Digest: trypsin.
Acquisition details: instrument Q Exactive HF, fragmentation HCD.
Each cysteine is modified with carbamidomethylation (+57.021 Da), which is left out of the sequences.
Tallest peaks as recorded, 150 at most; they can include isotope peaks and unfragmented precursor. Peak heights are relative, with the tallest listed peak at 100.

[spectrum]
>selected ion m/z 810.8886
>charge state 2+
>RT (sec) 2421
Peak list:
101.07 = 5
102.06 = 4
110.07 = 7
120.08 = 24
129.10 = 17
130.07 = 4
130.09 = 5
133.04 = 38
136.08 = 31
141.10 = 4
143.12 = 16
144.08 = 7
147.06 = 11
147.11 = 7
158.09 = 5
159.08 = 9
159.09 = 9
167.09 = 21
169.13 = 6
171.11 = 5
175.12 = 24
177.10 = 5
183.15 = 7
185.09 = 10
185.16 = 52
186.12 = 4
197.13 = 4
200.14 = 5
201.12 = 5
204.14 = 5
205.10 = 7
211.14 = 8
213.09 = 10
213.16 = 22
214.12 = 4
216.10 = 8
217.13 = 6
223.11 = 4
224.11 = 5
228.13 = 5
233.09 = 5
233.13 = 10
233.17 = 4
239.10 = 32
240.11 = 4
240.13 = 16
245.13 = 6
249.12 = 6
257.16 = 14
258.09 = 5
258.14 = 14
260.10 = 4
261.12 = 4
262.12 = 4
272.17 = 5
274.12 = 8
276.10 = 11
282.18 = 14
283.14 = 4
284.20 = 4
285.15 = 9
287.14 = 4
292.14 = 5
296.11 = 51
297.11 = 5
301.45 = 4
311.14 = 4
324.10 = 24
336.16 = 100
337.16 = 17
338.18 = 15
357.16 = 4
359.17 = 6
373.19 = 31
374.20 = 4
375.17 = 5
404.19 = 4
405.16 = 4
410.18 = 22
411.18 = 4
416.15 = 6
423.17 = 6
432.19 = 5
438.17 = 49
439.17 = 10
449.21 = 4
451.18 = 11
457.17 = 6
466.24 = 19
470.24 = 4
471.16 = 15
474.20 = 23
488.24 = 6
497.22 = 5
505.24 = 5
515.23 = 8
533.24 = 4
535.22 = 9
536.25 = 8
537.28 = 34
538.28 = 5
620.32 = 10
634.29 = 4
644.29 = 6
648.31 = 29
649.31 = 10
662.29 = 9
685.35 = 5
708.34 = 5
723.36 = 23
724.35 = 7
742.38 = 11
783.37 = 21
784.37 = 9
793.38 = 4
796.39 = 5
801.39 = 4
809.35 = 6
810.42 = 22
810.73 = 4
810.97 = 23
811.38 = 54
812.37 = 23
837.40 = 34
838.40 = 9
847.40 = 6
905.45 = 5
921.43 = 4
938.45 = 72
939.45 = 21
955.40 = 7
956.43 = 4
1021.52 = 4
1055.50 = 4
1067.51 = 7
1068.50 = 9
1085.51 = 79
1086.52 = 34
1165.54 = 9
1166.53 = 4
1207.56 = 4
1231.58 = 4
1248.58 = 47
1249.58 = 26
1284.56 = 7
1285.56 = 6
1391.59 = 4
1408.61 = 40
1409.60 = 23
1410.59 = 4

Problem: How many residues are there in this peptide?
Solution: Its length is 12 residues.

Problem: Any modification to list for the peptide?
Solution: Modifications to report: none.

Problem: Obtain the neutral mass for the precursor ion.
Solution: Result 1619.763 Da; calc: (m/z − 1.00728) × 2.

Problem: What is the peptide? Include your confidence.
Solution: LVCYFTNWAQYR 90%

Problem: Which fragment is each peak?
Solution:
ion	m/z
Q immonium	101.07
F immonium	120.08
C(cam) immonium	133.04
Y immonium	136.08
y1-NH3+	158.09
W immonium	159.09
y1+	175.12
a2+	185.16
b2+	213.16
y2+	338.18
b3+	373.19
int(VCY)	423.17
y3-NH3+	449.21
y3+	466.24
b4+	536.25
y4+	537.28
y4+ isotope	538.28
y5+	723.36
y5+ isotope	724.35
y6+	837.40
y6+ isotope	838.40
y7-NH3+	921.43
y7+	938.45
y7+ isotope	939.45
y8-H2O+	1067.51
y8-NH3+	1068.50
y8+	1085.51
y8+ isotope	1086.52
y9+	1248.58
y9+ isotope	1249.58
y10-NH3+	1391.59
y10+	1408.61
y10+ isotope	1409.60

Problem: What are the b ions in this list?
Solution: b2, b3 and b4.

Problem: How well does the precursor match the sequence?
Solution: m/z calculated: 810.8850. Resulting error: +4.4 ppm.

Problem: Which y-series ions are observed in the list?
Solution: y1, y2, y3, y4, y5, y6, y7, y8, y9 and y10.